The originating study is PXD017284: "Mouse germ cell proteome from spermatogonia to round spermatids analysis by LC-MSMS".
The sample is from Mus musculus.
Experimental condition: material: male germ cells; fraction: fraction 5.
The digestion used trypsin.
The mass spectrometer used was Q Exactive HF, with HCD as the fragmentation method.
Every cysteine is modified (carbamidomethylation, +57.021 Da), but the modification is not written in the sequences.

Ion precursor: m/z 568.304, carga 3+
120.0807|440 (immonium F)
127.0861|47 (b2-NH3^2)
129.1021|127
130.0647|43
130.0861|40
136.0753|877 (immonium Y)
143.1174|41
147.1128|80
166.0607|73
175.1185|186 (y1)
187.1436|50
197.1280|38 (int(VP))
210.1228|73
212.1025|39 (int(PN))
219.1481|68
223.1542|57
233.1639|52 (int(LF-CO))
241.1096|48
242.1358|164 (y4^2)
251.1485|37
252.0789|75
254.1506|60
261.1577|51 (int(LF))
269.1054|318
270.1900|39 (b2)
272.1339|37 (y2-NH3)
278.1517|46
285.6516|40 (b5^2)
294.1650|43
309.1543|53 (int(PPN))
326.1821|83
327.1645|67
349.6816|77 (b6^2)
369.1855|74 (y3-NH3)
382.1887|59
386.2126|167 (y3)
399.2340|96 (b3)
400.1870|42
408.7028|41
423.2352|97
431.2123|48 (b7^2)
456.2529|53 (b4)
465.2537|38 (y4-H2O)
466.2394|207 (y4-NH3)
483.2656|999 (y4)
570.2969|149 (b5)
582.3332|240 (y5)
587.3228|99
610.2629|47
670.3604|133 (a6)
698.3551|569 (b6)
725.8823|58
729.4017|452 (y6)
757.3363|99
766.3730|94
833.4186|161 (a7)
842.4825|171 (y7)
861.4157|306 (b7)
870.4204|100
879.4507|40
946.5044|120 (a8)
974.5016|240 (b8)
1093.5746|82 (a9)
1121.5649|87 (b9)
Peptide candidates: {"RLEGNQYLFVPPNR": "99%"}
Calculated mass: 1701.8951 Da
Intensity explained: 75%
Protein's organism: Mus musculus
Order taken from the database: R1-L2, P12-N13